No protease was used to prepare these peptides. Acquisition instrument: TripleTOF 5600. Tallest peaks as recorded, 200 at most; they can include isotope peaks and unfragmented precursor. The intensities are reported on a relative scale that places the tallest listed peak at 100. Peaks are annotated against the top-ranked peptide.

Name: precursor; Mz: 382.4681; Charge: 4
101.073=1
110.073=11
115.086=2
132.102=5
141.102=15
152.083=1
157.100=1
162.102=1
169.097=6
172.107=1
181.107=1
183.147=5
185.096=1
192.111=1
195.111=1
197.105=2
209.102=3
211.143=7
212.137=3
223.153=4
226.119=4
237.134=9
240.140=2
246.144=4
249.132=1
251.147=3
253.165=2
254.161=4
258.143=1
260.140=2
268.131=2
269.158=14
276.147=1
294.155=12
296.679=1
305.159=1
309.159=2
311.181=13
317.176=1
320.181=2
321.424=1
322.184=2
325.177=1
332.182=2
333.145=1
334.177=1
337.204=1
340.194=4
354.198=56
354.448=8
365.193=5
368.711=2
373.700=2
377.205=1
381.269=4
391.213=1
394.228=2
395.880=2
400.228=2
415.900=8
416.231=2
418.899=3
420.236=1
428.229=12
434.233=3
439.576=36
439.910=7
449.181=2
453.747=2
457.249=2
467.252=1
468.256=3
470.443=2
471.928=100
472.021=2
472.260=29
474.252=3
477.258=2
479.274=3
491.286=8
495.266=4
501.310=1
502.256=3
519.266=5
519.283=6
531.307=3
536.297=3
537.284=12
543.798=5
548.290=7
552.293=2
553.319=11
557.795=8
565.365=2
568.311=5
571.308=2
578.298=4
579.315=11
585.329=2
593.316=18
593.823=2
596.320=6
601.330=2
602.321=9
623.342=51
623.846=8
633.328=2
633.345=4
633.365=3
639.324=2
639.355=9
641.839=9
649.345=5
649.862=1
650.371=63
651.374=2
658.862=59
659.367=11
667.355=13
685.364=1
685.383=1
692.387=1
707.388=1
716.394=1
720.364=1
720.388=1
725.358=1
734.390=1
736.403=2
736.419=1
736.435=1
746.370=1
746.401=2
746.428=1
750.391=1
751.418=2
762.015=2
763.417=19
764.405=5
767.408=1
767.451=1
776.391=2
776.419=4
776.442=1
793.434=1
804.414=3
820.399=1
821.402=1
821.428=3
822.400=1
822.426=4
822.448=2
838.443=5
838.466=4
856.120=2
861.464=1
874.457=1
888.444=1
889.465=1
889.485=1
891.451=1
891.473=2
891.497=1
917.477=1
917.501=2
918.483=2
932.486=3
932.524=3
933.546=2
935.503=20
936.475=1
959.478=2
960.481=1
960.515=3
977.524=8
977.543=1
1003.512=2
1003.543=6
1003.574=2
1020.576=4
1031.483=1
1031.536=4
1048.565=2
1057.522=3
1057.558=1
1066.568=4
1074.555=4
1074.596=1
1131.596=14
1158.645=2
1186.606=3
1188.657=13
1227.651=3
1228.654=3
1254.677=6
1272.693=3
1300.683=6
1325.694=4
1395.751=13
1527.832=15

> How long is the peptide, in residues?
Residue count: 15.

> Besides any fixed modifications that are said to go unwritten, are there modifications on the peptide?
No modification to report.

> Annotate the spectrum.
y1 132.102 | y2 269.158 | y3 340.194 | y5 553.319 | y6 650.371 | y7 751.418 | y7+++ 251.147 | y8 838.443 | y9 935.503 | y9++ 468.256 | y11 1188.657 | y12++ 623.342 | y12+++ 415.900 | y13++ 658.862 | y13+++ 439.576 | y14++ 707.388 | y14+++ 471.928 | y14++++ 354.198 | b2 211.143 | b6++ 296.679 | b8 776.442 | b13+++ 420.236 | b14 1395.751 | y3-H2O 322.184 | y4-NH3 479.274 | y4-NH3++ 240.140 | y5-NH3 536.297 | y6-NH3 633.345 | y6-NH3++ 317.176 | y7-NH3 734.390 | y8-NH3 821.428 | y9-H2O 917.501 | y9-NH3 918.483 | y13-H2O++ 649.862 | b12-H2O++ 585.329 | a2 183.147 | internal PA-CO 141.102 | internal PA 169.097 | internal AH-CO 181.107 | internal AH 209.102 | internal PAG 226.119 | internal PR 254.161 | internal GPR 311.181 | H immonium 110.073 | y14++++ 13C 354.448 | y12+++ 13C 416.231 | y13+++ 13C 439.910 | y14+++ 13C 472.260 | y12++ 13C 623.846 | y6 13C 651.374 | y13++ 13C 659.367

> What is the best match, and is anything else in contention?
  LPAGPRPSTPGRAHL, probability 0.99